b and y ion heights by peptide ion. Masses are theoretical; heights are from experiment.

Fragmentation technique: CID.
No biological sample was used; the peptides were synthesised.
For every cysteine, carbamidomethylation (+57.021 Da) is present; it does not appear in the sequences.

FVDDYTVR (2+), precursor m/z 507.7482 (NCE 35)
247.14	25.00 = b2
274.19	2.00 = y2
362.17	5.00 = b3
375.24	6.00 = y3
434.21	3.00 = y7²⁺
477.20	4.00 = b4
538.30	7.00 = y4
640.26	2.00 = b5
653.33	8.00 = y5
768.35	100.00 = y6
867.42	2.00 = y7

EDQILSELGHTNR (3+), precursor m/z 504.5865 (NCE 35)
292.65	4.00 = y5²⁺
349.19	5.00 = y6²⁺
413.71	11.00 = y7²⁺
457.23	100.00 = y8²⁺
486.22	3.00 = b4
513.77	91.02 = y9²⁺
570.31	26.00 = y10²⁺
584.29	2.00 = y5
634.34	6.00 = y11²⁺

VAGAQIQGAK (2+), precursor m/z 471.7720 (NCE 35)
147.11	2.00 = y1
171.11	20.00 = b2
228.13	7.00 = b3
275.17	13.00 = y3
299.17	7.00 = b4
322.69	2.00 = y6²⁺
386.72	10.00 = y8²⁺
403.23	12.00 = y4
422.24	21.00 = y9²⁺
427.23	7.00 = b5
516.31	16.00 = y5
540.31	6.00 = b6
644.37	26.00 = y6
668.37	8.00 = b7
715.41	6.00 = y7
772.43	100.00 = y8
796.43	5.00 = b9
843.47	11.00 = y9

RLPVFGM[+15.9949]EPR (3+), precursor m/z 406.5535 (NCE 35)
175.12	3.12 = y1
184.13	7.81 = b3²⁺
233.66	1.56 = b4²⁺
270.19	10.94 = b2
272.17	25.00 = y2
274.63	10.94 = y4²⁺
303.14	37.50 = y5²⁺
307.19	18.75 = b5²⁺
335.71	39.06 = b6²⁺
367.25	3.12 = b3
376.67	65.62 = y6²⁺
401.21	15.62 = y3
466.31	100.00 = b4
473.74	21.88 = b8²⁺
474.73	3.12 = y8²⁺
548.25	21.88 = y4
605.27	48.44 = y5
613.38	23.44 = b5
670.40	7.81 = b6
752.34	12.50 = y6